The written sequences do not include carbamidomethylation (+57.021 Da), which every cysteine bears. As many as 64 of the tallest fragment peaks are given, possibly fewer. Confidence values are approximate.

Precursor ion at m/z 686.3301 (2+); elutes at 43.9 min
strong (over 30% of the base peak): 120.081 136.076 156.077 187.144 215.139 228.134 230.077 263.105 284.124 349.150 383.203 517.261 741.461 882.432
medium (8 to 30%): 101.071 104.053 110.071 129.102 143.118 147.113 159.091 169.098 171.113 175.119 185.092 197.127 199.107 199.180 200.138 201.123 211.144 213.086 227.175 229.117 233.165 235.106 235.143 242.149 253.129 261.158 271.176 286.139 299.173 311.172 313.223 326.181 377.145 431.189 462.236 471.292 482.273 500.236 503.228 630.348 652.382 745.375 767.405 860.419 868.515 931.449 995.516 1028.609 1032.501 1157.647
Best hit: GGDFIDDGLVGGIH, 99%
Calculated monoisotopic mass: 1370.6466 Da; Cleavages seen: 9 of 13; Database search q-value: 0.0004; Observed mass: 1370.646 Da; Termini: one end was not made by the enzyme; Residues the ladder does not order: G1-D3, G8-L9, G12-I13
Assignments: 156.08 = y1 | 326.18 = y3 | 383.20 = y4 | 482.27 = y5 | 652.38 = y7 | 767.41 = y8 | 882.43 = y9 | 995.52 = y10 | 230.08 = b3 | 377.15 = b4 | 349.15 = a4 | 228.13 = internal GGI | 286.14 = internal DGL | 110.07 = H immonium | 120.08 = F immonium

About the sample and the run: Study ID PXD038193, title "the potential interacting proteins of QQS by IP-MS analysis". In terms of species, the sample is from Arabidopsis thaliana. Sample conditions: material: anthers; time: flower stage 12-15; genotype: QQS overexpression (35S:QQS-GFP); extract: anti-GFP immunoprecipitation. Digested with trypsin. Acquisition: HCD on LTQ.